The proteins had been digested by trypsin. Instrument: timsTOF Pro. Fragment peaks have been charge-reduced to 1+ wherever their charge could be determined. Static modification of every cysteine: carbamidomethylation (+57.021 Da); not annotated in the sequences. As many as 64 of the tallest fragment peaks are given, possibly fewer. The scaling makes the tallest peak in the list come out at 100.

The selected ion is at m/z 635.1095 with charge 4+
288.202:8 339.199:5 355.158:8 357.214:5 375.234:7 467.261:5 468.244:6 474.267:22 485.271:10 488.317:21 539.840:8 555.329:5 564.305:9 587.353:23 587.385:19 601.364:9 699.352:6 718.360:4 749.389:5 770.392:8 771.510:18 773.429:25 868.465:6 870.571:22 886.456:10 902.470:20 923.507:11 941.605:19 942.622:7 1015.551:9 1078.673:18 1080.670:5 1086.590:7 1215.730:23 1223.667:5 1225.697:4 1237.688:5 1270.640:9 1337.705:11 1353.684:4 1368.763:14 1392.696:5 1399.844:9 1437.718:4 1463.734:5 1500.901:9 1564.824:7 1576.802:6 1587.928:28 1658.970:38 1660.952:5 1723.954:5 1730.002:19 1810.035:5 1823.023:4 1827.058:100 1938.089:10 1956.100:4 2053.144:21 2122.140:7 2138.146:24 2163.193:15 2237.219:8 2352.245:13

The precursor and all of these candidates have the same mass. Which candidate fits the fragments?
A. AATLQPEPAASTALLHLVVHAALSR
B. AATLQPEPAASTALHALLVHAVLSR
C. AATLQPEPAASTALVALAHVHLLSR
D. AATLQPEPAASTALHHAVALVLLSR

D - AATLQPEPAASTALHHAVALVLLSR. Series b and y, matched ions: 13 for A, 15 for B, 14 for C and 20 for D.

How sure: 0.99
Annotation: b4-H2O (339.199); internal QPE (355.158); b4 (357.214); y3 (375.234); b5-H2O (467.261); b5-NH3 (468.244); b5 (485.271); y4 (488.317); y10(2+) (539.840); b6-H2O (564.305); y5 (587.385); y7 (771.510); y8 (870.571); y9 (941.605); y10 (1078.673); y11 (1215.730); y13 (1399.844); y14 (1500.901); y15 (1587.928); y16 (1658.970); y17 (1730.002); y18-NH3 (1810.035); y18 (1827.058); y19-H2O (1938.089); y19 (1956.100); y20 (2053.144); b22 (2163.193)